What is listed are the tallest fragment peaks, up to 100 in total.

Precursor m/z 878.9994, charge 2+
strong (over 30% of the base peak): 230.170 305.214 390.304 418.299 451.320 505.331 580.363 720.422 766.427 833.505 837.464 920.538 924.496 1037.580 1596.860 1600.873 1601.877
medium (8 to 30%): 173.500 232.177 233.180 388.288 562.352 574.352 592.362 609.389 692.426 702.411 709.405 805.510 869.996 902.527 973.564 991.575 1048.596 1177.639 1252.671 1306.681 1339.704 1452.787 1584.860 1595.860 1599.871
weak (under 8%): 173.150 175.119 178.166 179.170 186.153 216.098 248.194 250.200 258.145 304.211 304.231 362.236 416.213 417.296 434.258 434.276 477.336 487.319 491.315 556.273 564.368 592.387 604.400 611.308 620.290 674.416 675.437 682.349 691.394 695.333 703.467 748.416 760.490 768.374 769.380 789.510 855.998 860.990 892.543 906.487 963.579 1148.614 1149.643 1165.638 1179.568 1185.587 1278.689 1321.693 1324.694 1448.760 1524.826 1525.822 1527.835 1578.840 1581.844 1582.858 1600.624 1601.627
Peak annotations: 451.320 is y1 +K[TMTpro] | 580.363 is y2 +E | 709.405 is y3 +E | 766.427 is y4 +G | 837.464 is y5 +A | 924.496 is y6 +S | 1037.580 is y7 +L | 1165.638 is y8 +Q | 1252.671 is y9 +S | 1339.704 is y10 +S | 418.299 is b1 +[TMTpro]-L | 505.331 is b2 +S | 592.362 is b3 +S | 720.422 is b4 +Q | 833.505 is b5 +L | 920.538 is b6 +S | 991.575 is b7 +A | 1048.596 is b8 +G | 1177.639 is b9 +E | 1306.681 is b10 +E | 562.352 is y2-H2O | 691.394 is y3-H2O | 748.416 is y4-H2O | 906.487 is y6-H2O | 1148.614 is y8-NH3 | 1321.693 is y10-H2O | 487.319 is b2-H2O | 574.352 is b3-H2O | 702.411 is b4-H2O | 902.527 is b6-H2O | 973.564 is b7-H2O | 390.304 is a1 | 477.336 is a2 | 564.368 is a3 | 692.426 is a4 | 805.510 is a5 | 892.543 is a6 | 963.579 is a7 | 1149.643 is a9 | 1278.689 is a10 | 869.996 is p-H2O++ | 216.098 is int(SQ) | 416.213 is int(SSQL) | 305.214 is cleaved tag
Best candidate: [TMTpro]-LSSQLSAGEEK[TMTpro] (confident)
Modified residues: a TMTpro tag on the N-terminus and a TMTpro tag on K11; Chemical formula: C63[13C]14H131N15[15N]4O26; Intensity explained: 69%; Protein's organism: Rattus norvegicus; Precursor neutral mass: 1755.984 Da; Stretches of unproven order: none

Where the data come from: Biological source: Rattus norvegicus. Conditions of this sample: material: whole brain. The enzyme used for digestion was trypsin. Fragment spectra were generated by HCD and measured on Orbitrap Fusion.